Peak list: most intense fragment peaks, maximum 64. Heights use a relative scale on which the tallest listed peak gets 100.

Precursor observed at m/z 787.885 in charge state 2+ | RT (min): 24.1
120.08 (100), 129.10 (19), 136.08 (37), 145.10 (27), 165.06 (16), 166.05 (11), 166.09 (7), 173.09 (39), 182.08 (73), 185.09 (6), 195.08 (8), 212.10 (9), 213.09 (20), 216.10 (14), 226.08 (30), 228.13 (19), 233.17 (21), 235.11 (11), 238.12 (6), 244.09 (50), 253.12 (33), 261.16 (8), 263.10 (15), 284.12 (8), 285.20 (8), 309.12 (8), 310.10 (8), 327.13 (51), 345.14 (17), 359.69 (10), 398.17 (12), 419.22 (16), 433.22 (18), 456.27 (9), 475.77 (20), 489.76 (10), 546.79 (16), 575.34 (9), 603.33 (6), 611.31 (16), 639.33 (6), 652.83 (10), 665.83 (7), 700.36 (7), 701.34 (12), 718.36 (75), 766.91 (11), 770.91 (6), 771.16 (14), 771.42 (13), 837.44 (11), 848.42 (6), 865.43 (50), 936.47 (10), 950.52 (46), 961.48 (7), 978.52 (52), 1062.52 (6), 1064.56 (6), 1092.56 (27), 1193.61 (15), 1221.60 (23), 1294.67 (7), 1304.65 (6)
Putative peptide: RKGNFDFINETAY
Conf.: high
PTMs: none | Chemical formula: C71H103N19O22 | Monoisotopic mass: 1573.7525 Da | Intensity explained: 79% | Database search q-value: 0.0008 | Taxon: Nitrospira moscoviensis | Precursor neutral mass: 1573.755 Da | Specificity: one end was not made by the enzyme
Explained peaks:
imm. F	120.08
imm. Y	136.08
internal TA-CO	145.10
internal TA	173.09
y1	182.08
internal NE-CO	216.10
internal NE-H2O	226.08
internal IN	228.13
internal FI-CO	233.17
y2-H2O	235.11
internal NE	244.09
y2	253.12
internal FI	261.16
internal FD	263.10
b2	285.20
internal NET-H2O	327.13
internal NET	345.14
b6^2+	359.69
b7^2+	433.22
b4	456.27
b8^2+	489.76
b9^2+	546.79
a5	575.34
b5	603.33
b10^2+	611.31
b11-H2O^2+	652.83
b6-H2O	700.36
b6-NH3	701.34
b6	718.36
a7	837.44
b7	865.43
a8	950.52
b8	978.52
a9	1064.56
b9	1092.56
a10	1193.61
b10	1221.60
b11-H2O	1304.65

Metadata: Taxonomy: Nitrospira moscoviensis. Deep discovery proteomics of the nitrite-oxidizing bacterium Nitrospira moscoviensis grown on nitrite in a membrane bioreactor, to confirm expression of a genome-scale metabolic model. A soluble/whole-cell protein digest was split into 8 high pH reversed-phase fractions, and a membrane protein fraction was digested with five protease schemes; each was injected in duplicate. Experimental condition: strain: M-1; genome: NZ_CP011801.1; material: cells; medium: NOB mineral salts medium with nitrite; setting: membrane bioreactor, steady state; extract: membrane protein fraction (DDM solubilised). Proteolysis was carried out with chymotrypsin. The mass spectrometer was Q Exactive.